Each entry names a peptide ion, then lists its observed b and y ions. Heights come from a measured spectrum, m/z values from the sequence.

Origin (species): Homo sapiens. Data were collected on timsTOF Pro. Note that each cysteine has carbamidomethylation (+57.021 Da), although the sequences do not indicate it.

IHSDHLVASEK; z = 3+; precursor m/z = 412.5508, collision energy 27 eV
338.182	30	b3
434.225	51	y4
453.209	89	b4
493.251	6	y9++
533.293	57	y5
590.268	59	b5
646.377	53	y6
783.436	100	y7

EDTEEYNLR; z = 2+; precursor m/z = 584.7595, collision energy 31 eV
245.077	21	b2
288.203	22	y2
346.124	14	b3
402.246	13	y3
475.167	18	b4
565.309	79	y4
604.210	18	b5
694.352	100	y5
767.273	9	b6
823.394	44	y6
924.442	42	y7
1039.469	13	y8

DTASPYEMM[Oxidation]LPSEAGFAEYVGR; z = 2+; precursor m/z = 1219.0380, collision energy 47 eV
331.209	62	y3
494.272	68	y4
623.315	100	y5
694.352	90	y6
764.310	59	b7
841.420	86	y7
895.350	81	b8
898.442	59	y8
969.479	29	y9
1155.470	29	b10
1185.553	91	y11
1252.522	67	b11
1282.606	36	y12